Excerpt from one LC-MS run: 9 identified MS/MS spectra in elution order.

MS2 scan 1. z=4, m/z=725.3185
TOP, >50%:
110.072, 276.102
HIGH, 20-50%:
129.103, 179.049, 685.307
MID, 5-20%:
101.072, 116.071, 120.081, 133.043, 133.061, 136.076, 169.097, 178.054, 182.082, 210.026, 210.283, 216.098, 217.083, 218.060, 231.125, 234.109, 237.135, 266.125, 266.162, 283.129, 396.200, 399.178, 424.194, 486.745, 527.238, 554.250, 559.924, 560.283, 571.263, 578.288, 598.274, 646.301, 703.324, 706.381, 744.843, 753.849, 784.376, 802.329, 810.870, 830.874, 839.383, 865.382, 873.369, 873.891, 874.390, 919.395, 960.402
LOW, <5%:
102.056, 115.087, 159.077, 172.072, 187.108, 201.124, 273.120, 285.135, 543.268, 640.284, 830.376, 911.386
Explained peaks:
179.05: y1
276.10: y2
802.33: y7
873.37: y8
960.40: y9
266.16: b2
706.38: b6
486.75: b8^2
560.28: b9^2
646.30: b11^2
703.32: b12^2
753.85: b13^2
810.87: b14^2
839.38: b15^2
559.92: b15^3
919.40: b16^2
874.39: b24^3
744.84: b13-H2O^2
830.38: b15-H2O^2
830.87: b15-NH3^2
159.08: SA internal
169.10: VS-H2O internal
172.07: NG internal
187.11: VS internal
216.10: NT internal
218.06: GC[Carbamidomethyl] internal
237.14: HV internal
266.13: GAH internal
273.12: TNG internal
285.14: FH internal
399.18: HFN internal
102.06: immonium E
110.07: immonium H
120.08: immonium F
133.04: immonium C(cam)
Putative peptide: KHGFHVHEFGDNTNGC[Carbamidomethyl]VSAGAHFNPC[Carbamidomethyl] via the M+2 peak (confidence 0.99)
Calculated mass: 2895.2354 Da; Observed mass: 2897.245 Da (M+2 peak)

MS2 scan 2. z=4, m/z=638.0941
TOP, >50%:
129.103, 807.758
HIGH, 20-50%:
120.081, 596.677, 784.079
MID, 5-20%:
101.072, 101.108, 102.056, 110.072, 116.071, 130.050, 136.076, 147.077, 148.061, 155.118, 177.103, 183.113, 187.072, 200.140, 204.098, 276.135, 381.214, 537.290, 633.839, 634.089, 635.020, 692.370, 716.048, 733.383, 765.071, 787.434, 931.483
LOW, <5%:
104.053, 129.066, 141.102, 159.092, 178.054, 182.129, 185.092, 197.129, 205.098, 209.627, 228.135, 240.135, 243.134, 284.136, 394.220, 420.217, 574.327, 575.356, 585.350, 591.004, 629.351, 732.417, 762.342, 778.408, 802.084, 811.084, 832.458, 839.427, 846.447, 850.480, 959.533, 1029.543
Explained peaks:
147.08: y1
284.14: y2
537.29: y4
732.42: y13^2
596.68: y16^3
635.02: y17^3
692.37: y19^3
716.05: y20^3
765.07: y21^3
784.08: y22^3
807.76: y23^3
200.14: b2
762.34: b8
129.07: y1-H2O
130.05: y1-NH3
733.38: y6-NH3
832.46: y7-NH3
850.48: y15-NH3^2
1029.54: y19-NH3^2
182.13: b2-H2O
183.11: b2-NH3
240.14: b3-NH3
101.11: a1
633.84: p-NH3^4
177.10: GF-CO internal
185.09: PS internal
187.07: DA internal
205.10: GF internal
276.14: AGF internal
101.07: immonium Q
110.07: immonium H
120.08: immonium F
634.09: p-NH3^4 M+1
Putative peptide: KAGFAGDDAPRAVFPSIVGRPRHQ (confidence 0.90)
Calculated mass: 2548.3411 Da; Observed mass: 2548.347 Da; Termini: one end was not made by the enzyme

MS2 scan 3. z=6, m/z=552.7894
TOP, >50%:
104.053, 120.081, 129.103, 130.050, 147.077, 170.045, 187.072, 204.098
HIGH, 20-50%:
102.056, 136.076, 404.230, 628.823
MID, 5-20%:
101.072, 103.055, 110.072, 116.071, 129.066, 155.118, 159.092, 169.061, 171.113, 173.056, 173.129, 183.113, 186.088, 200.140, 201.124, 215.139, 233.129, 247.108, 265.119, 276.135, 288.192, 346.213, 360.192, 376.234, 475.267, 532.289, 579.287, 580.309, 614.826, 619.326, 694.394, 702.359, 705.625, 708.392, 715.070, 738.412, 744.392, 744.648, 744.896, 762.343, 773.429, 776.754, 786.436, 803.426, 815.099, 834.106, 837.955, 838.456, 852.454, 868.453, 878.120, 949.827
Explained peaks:
147.08: y1
204.10: y2
200.14: b2
404.23: b4
475.27: b5
532.29: b6
762.34: b8
579.29: b12^2
628.82: b13^2
702.36: b14^2
129.07: y1-H2O
130.05: y1-NH3
186.09: y2-H2O
187.07: y2-NH3
183.11: b2-NH3
376.23: a4
171.11: AV internal
173.06: GD internal
173.13: SI-CO internal
201.12: SI internal
276.14: AGF internal
101.07: immonium Q
104.05: immonium M
110.07: immonium H
120.08: immonium F
Putative peptide: KAGFAGDDAPRAVFPSIVGRPRHQGVMVGMGQ via the M+3 peak (confidence 0.85)
Calculated mass: 3307.6819 Da; Observed mass: 3310.693 Da (M+3 peak)

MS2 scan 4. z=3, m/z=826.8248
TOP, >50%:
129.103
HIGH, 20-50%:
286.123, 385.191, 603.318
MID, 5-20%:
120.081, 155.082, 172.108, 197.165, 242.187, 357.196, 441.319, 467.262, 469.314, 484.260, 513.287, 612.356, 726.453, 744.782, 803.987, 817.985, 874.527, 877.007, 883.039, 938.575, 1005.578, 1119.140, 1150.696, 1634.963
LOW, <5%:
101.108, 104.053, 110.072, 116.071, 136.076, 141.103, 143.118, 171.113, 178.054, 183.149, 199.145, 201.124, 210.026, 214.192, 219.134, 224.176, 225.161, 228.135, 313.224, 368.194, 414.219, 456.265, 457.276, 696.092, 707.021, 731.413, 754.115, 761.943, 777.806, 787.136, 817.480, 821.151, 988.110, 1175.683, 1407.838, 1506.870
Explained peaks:
219.13: y2
603.32: y6
731.41: y7
877.01: y17^2
1005.58: y20^2
1119.14: y23^2
1175.68: y24^2
242.19: b2
469.31: b5
726.45: b8
1634.96: b17
817.99: b17^2
874.53: b18^2
938.58: b19^2
201.12: y2-H2O
224.18: b2-H2O
225.16: b2-NH3
141.10: b3-H2O^2
101.11: a1
214.19: a2
441.32: a5
821.15: p-NH3^3
228.14: IGG internal
286.12: PGM internal
385.19: PGMV internal
414.22: KPGM internal
484.26: PGMVV internal
104.05: immonium M
Putative peptide: KIGGIGTVPVGRVETGILKPGMVVT (confidence 0.90)
Calculated mass: 2477.4404 Da; Observed mass: 2477.453 Da; Termini: one end was not made by the enzyme

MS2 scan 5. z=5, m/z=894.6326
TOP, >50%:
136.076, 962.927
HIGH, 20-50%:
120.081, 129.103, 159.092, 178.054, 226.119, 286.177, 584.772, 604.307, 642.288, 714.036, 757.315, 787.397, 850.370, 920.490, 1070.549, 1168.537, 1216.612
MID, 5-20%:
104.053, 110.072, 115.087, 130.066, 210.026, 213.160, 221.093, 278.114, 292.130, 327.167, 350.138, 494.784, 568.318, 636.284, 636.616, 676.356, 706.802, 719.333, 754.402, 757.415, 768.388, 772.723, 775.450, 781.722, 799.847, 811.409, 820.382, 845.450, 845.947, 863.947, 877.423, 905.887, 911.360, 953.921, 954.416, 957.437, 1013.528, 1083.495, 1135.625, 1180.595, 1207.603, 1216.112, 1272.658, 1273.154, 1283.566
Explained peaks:
604.31: y5
719.33: y6
820.38: y7
957.44: y8
1168.54: y10
584.77: y10^2
1283.57: y11
642.29: y11^2
706.80: y12^2
799.85: y13^2
850.37: y14^2
962.93: y16^2
1083.50: y19^2
775.45: b6
494.78: b8^2
1135.63: b9
568.32: b9^2
863.95: b14^2
920.49: b15^2
1013.53: b16^2
1070.55: b17^2
714.04: b17^3
768.39: b18^3
1180.60: b19^2
787.40: b19^3
1216.11: b20^2
1272.66: b21^2
905.89: y15-NH3^2
953.92: y16-H2O^2
954.42: y16-NH3^2
1207.60: b20-NH3^2
221.09: GY internal
226.12: PQ internal
278.11: NY internal
292.13: YGA internal
327.17: PQT internal
757.32: PQTWED internal
110.07: immonium H
120.08: immonium F
136.08: immonium Y
159.09: immonium W
1216.61: b20^2 M+1
1273.15: b21^2 M+1
Putative peptide: KLRYVDNVFPHHGYIWNYGALPQTWEDPNHTDERTQA via the M+1 peak (confidence 0.99)
Calculated mass: 4467.1210 Da; Observed mass: 4468.127 Da (M+1 peak)

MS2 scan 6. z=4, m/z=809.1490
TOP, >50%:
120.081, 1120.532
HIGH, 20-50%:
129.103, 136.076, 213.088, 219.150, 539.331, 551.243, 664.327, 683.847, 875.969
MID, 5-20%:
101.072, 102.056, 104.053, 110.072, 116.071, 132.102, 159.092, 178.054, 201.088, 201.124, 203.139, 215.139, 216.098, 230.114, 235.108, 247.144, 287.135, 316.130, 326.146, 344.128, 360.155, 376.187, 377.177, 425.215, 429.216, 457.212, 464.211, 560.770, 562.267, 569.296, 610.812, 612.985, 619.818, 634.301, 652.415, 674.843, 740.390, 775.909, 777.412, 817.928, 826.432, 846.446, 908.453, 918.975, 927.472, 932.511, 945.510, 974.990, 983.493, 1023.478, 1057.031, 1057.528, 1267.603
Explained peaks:
377.18: y3
464.21: y4
551.24: y5
664.33: y6
777.41: y7
908.45: y8
1023.48: y9
1120.53: y10
560.77: y10^2
1267.60: y11
634.30: y11^2
569.30: b11^2
619.82: b12^2
683.85: b13^2
740.39: b14^2
775.91: b15^2
826.43: b16^2
918.98: b18^2
612.99: b18^3
983.49: b19^2
1057.03: b20^2
360.16: y3-NH3
610.81: b12-H2O^2
674.84: b13-H2O^2
974.99: b19-NH3^2
201.09: AE internal
201.12: SL internal
213.09: PD internal
215.14: LT internal
216.10: TN internal
230.11: TQ internal
287.14: ATN internal
344.13: PDM internal
457.21: PDMI internal
101.07: immonium Q
102.06: immonium E
104.05: immonium M
110.07: immonium H
120.08: immonium F
159.09: immonium W
1057.53: b20^2 M+1
Putative peptide: KGSLTGHNGWVTQIATNAEFPDMILSSSRD via the M+1 peak (confidence 0.99)
Calculated mass: 3231.5619 Da; Observed mass: 3232.567 Da (M+1 peak)

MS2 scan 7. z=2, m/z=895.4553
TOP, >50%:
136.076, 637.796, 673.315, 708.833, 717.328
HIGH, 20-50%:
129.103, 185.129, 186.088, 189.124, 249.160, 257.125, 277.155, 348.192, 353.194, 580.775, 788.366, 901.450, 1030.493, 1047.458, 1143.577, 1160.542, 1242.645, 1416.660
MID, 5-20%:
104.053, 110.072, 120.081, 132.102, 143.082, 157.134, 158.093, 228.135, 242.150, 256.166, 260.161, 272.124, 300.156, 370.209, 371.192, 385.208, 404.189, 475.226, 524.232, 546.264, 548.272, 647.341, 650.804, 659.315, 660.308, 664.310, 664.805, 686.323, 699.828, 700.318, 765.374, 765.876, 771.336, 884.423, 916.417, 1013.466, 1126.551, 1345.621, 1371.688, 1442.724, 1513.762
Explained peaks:
404.19: y3
475.23: y4
546.26: y5
660.31: y6
717.33: y7
788.37: y8
901.45: y9
1030.49: y10
1143.58: y11
1242.65: y12
1371.69: y13
1442.72: y14
1513.76: y15
277.16: b2
348.19: b3
548.27: b5
647.34: b6
771.34: y8-NH3
884.42: y9-NH3
1013.47: y10-NH3
1126.55: y11-NH3
249.16: a2
143.08: AA internal
157.13: LA-CO internal
158.09: NA-CO internal
185.13: LA internal
186.09: NA internal
242.15: LAG internal
256.17: LAA internal
257.13: NAA internal
272.12: AAE internal
300.16: AEV internal
371.19: AAEV internal
385.21: LAAE internal
136.08: immonium Y
Putative peptide: YLAAEVLELAGNAARDN (confidence 0.90)
Calculated mass: 1788.9006 Da; Observed mass: 1788.896 Da; Termini: one end was not made by the enzyme

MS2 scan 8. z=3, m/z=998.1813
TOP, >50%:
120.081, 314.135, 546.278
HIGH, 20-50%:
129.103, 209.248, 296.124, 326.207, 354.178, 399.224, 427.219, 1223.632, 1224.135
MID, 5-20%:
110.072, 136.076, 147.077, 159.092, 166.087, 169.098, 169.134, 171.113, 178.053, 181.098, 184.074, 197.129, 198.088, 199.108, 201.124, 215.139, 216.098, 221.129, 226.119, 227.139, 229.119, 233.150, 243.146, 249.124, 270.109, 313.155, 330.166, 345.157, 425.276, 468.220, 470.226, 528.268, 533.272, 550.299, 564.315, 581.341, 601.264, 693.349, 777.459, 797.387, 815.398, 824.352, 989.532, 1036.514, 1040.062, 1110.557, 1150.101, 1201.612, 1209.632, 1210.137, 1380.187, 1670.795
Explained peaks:
233.15: y2
546.28: y5
693.35: y6
581.34: b6
777.46: b8
989.53: b18^2
1040.06: b19^2
1150.10: b21^2
1223.63: b22^2
1380.19: b25^2
215.14: y2-H2O
330.17: y3-H2O
528.27: y5-H2O
564.32: b6-NH3
226.12: PAG internal
270.11: PGD internal
296.12: PTD-H2O internal
314.14: PTD internal
354.18: PAGQ internal
427.22: PTDL internal
550.30: PAGQPV internal
120.08: immonium F
136.08: immonium Y
159.09: immonium W
1224.14: b22^2 M+1
Putative peptide: KVPAGQPVPGDVVWRLYDTYGFPTDLT via the M+1 peak (confidence 0.90)
Calculated mass: 2990.5178 Da; Observed mass: 2991.522 Da (M+1 peak)

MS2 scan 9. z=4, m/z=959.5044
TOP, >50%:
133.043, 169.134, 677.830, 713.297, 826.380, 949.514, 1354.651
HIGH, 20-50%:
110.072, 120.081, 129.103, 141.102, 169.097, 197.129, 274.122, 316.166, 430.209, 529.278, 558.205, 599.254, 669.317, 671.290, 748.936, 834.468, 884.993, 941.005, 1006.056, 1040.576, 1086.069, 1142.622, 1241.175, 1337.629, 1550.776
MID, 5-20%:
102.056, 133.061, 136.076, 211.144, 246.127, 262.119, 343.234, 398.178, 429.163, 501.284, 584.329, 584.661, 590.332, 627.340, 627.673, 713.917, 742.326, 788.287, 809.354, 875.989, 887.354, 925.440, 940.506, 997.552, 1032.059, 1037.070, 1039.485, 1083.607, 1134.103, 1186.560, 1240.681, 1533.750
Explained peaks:
133.06: y1
398.18: y4
599.25: y7
713.30: y8
826.38: y9
1039.49: y11
1186.56: y12
1354.65: y14
677.83: y14^2
1550.78: y16
343.23: b3
748.94: b13^2
834.47: b15^2
884.99: b16^2
590.33: b16^3
949.51: b17^2
1006.06: b18^2
1086.07: b19^2
1142.62: b20^2
1240.68: b22^2
809.35: y9-NH3
1337.63: y14-NH3
669.32: y14-NH3^2
1533.75: y16-NH3
584.33: b10-NH3^2
875.99: b16-H2O^2
940.51: b17-H2O^2
941.01: b17-NH3^2
997.55: b18-NH3^2
1134.10: b20-NH3^2
141.10: PA-CO internal
169.10: PA internal
169.13: PV-CO internal
197.13: PV internal
211.14: IP internal
246.13: IC[Carbamidomethyl]-CO internal
262.12: FN internal
274.12: IC[Carbamidomethyl] internal
316.17: PAF internal
430.21: PAFN internal
529.28: PAFNV internal
102.06: immonium E
110.07: immonium H
120.08: immonium F
133.04: immonium C(cam)
136.08: immonium Y
1241.18: b22^2 M+1
Putative peptide: KTIPLYLHFAQLAGNTEIC[Carbamidomethyl]LPVPAFNVLNGGSHAGN via the M+1 peak (confidence 0.90)
Calculated mass: 3832.9723 Da; Observed mass: 3833.988 Da (M+1 peak)

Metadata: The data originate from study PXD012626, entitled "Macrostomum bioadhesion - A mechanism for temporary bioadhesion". Source species: Macrostomum lignano. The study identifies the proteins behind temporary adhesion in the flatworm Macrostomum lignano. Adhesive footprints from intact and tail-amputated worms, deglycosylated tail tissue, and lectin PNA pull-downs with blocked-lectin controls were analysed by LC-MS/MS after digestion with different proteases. Footprint, tail tissue or PNA pull-down proteins reduced (DTT), alkylated (iodoacetamide), digested with trypsin, chymotrypsin, V8, LysC or LysN, ZipTip C18 cleanup; nano-HPLC C18 column coupled to Q Exactive. The sample: strain: DV1; material: tail tissue; extract: deglycosylated. The proteins were cleaved with Lys-N. The instrument was Q Exactive, and the fragmentation method was HCD.